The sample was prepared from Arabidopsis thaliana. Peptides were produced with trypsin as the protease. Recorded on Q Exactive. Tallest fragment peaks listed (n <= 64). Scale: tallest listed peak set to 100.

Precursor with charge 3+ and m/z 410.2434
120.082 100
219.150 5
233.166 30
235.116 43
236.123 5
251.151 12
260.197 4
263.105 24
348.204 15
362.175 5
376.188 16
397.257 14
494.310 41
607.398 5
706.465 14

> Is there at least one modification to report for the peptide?
No, none.

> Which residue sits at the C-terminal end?
That is lysine (K).

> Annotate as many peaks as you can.
120.082: imm F; 494.310: y(4)+; 233.166: a(2)+; 263.105: int DF; 376.188: b(3)+; 348.204: int LPH; 706.465: y(6)+; 397.257: y(3)+; 251.151: int HI; 607.398: y(5)+; 362.175: int DFV; 260.197: y(2)+

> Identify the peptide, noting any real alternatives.
1. FLDFVLPHIK 99%

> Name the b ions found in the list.
b3.